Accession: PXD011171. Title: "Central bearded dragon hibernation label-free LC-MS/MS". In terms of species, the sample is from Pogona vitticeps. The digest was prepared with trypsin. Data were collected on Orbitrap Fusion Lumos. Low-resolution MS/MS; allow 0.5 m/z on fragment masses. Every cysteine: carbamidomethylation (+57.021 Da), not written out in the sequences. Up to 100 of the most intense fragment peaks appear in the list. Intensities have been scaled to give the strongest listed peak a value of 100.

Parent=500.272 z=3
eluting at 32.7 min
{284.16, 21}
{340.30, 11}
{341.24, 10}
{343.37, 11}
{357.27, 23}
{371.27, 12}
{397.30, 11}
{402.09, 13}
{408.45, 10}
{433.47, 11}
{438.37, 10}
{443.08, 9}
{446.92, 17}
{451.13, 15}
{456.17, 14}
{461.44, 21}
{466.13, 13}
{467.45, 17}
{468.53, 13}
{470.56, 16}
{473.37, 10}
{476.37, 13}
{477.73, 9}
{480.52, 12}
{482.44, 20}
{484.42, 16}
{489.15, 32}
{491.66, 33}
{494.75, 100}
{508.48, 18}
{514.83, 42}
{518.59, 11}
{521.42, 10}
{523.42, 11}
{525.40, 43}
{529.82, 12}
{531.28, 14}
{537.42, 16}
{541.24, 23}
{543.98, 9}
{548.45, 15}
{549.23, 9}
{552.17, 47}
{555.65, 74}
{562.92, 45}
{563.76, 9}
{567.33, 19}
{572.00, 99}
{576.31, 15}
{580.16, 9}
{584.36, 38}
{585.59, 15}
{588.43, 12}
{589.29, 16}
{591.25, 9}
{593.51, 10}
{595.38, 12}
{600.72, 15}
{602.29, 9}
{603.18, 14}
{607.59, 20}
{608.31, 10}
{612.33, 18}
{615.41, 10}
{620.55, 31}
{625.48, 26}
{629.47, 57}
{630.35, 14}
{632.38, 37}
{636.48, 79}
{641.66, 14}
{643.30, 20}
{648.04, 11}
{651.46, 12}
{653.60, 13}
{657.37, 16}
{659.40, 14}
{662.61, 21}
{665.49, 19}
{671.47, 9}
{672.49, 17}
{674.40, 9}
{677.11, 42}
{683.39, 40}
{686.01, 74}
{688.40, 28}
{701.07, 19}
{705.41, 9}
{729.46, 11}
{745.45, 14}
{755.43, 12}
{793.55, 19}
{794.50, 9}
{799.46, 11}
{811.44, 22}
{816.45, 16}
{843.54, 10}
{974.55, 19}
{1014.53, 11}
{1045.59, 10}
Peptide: KLDPAYQVDKGHK
Confidence: 98%
Calculated monoisotopic mass: 1497.7940 Da
Share of listed intensity explained: 28%
Bonds covered: 11 of 12
Source protein: Myosin-binding protein C, fast-type isoform X1 (MYBPC2, A0A6J0UT60)
Location: 264-276
Neutral mass: 1497.794 Da
Order not shown by the fragments: D9-K10
Peak annotations: 572.00 is y(10)++ | 686.01 is y(12)++ | 629.47 is y(11)++ | 525.40 is b(5) | 677.11 is b(12)++ | 683.39 is y(6) | 584.36 is y(5) | 688.40 is b(6) | 357.27 is b(3) | 811.44 is y(7) | 284.16 is y(2) | 567.33 is y(5)-NH3 | 974.55 is y(8) | 816.45 is b(7) | 523.42 is y(9)++ | 341.24 is y(3) | 608.31 is b(11)++ | 1045.59 is y(9)